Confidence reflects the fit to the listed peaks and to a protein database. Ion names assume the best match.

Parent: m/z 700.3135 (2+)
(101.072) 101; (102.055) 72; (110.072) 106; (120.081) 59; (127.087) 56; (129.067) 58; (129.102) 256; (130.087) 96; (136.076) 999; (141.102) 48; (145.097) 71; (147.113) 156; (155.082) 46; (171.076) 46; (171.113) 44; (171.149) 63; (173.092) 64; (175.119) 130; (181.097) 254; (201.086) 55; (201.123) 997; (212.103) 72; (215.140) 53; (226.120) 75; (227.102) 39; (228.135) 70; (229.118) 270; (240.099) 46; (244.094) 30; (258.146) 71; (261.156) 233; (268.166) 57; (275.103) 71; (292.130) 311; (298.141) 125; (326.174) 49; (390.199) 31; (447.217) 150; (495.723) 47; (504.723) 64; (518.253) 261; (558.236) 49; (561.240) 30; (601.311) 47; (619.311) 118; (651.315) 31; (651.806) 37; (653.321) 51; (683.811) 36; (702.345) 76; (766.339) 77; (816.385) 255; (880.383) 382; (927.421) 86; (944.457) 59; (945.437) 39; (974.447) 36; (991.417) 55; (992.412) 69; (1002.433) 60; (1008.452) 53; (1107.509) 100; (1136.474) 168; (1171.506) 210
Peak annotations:
147.113  y1 +K
261.156  y2 +N
390.199  y3 +E
447.217  y4 +G
518.253  y5 +A
619.311  y6 +T
766.339  y7 +M[Oxidation]
880.383  y8 +N
504.723  y9++ +Q
1171.506  y10 +Y
229.118  b2 +DI
129.102  y1-H2O
130.087  y1-NH3
702.345  y7-CH4SO
816.385  y8-CH4SO
991.417  y9-NH3
495.723  y9-H2O++
1107.509  y10-CH4SO
992.412  b9-H2O
201.123  a2
129.067  int. AG
145.097  int. TA-CO
155.082  int. TA-H2O
173.092  int. TA
244.094  int. EN
292.130  int. YQ
101.072  immonium Q
102.055  immonium E
136.076  immonium Y
Interpretation: DIYQNM[Oxidation]TAGENK
Match probability: 99%
Runners-up: none in contention
Theoretical neutral mass: 1398.6085 Da
Precursor mass error: +2.8 ppm
Intensity explained: 70%
Bond coverage: 10 of 11
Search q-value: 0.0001
Source protein: 26S proteasome non-ATPase regulatory subunit 2 (psmd2, Q6PHK7)

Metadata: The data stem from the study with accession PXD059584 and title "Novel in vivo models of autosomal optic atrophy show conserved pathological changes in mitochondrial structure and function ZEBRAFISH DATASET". The biological source of the sample is Danio rerio. Experimental condition: material: larval heads. The digest was prepared with trypsin. Instrument | Q Exactive. Note that fragments of known charge are reported as if singly charged.